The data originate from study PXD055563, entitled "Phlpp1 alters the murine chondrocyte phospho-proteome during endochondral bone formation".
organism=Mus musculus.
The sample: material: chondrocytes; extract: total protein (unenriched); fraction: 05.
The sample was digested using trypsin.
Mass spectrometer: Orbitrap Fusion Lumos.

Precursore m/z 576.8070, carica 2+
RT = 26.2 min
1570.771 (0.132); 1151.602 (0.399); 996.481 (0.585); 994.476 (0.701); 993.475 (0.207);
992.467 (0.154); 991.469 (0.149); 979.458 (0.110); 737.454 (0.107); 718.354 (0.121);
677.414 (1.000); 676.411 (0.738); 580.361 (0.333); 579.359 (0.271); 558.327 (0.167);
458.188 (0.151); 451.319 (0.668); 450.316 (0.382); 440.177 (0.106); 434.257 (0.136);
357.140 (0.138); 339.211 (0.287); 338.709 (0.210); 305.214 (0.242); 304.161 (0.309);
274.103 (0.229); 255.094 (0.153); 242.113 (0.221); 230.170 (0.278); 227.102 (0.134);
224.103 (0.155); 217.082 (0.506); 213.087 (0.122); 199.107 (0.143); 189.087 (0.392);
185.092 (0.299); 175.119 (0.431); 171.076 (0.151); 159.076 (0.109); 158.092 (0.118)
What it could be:
#1 SEGTTPEK[+304.2071] | 0.99
Formula: C42[13C]7H82N10[15N]2O19
Theoretical neutral mass: 1151.5995 Da
Share of listed intensity explained: 33%
Protein match: Myb-binding protein 1A (Mybbp1a, Q7TPV4)
Protein positions: 1187-1194
Organism: Mus musculus
Observed mass: 1151.599 Da
Residues whose order the peaks leave open: S1-E2
Matched peaks:
677.414: y(3)
451.319: y(1)
217.082: b(2)
189.087: a(2)
580.361: y(2)
305.214: intact tag
274.103: b(3)
458.188: b(5)-H2O
357.140: b(4)-H2O